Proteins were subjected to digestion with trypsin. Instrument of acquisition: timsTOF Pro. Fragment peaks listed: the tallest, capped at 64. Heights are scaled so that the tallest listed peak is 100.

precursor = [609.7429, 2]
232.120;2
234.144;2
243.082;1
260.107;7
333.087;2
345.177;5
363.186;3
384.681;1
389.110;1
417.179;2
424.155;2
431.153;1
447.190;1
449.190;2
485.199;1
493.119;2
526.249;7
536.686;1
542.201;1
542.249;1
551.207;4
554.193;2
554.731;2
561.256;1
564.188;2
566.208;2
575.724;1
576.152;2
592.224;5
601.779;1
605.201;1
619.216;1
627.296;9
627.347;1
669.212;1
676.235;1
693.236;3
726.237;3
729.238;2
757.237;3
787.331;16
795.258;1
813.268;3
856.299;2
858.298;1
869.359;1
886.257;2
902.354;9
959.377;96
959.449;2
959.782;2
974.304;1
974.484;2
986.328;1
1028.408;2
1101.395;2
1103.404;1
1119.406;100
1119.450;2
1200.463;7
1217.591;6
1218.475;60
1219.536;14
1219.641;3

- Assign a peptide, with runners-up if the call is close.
  #1 VC(cam)GDC(cam)TYESK, probability 0.99

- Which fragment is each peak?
  234.144 y2 | 260.107 b2 | 333.087 int(C(cam)GD) | 345.177 y3-H2O | 363.186 y3 | 493.119 int(C(cam)GDC(cam)) | 526.249 y4 | 551.207 y9-H2O++ | 554.193 int(C(cam)TYE) | 627.296 y5 | 693.236 b6 | 787.331 y6 | 856.299 b7 | 902.354 y7 | 959.377 y8 | 1101.395 y9-H2O | 1119.406 y9 | 1218.475 prec

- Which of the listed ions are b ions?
  b2, b6 and b7.